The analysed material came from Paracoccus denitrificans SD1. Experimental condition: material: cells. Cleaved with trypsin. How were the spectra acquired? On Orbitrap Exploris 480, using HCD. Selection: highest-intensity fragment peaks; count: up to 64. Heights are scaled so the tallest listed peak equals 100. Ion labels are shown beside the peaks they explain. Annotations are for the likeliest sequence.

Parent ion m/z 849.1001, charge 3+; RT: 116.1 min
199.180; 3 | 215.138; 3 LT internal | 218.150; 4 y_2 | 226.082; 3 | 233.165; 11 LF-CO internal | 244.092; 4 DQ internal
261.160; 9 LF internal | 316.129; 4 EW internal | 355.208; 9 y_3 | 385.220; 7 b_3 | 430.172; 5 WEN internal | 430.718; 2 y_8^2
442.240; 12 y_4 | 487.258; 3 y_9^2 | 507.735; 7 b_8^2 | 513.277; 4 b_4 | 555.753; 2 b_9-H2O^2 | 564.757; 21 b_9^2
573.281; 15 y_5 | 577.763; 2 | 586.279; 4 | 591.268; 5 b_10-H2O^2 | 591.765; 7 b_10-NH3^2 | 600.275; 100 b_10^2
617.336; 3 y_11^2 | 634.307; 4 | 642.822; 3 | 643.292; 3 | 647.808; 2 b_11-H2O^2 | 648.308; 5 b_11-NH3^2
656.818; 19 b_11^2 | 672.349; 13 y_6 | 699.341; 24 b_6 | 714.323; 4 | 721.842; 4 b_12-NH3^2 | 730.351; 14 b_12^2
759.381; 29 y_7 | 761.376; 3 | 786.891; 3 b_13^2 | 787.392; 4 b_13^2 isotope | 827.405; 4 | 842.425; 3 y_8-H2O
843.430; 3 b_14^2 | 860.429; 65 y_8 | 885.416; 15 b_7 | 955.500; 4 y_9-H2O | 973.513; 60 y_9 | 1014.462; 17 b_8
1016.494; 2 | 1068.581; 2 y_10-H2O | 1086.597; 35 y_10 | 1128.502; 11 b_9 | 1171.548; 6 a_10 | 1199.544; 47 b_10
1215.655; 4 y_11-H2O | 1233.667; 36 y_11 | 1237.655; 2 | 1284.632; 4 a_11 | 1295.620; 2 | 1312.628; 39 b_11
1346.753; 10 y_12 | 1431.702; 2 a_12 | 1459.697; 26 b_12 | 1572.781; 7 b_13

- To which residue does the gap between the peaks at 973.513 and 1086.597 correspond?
  That is a gap of 113.084, so it matches leucine or isoleucine (L/I) (residue mass 113.084).

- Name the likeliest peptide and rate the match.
  * RIDQGEWENALFILTSVMSHAK	near certain

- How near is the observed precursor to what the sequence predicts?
  From the calculated m/z, 849.1004, an error of -0.4 ppm follows.

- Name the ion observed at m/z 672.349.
  m/z 672.349 is due to y_6, that is, the last 6 residues (VMSHAK), charge 1+.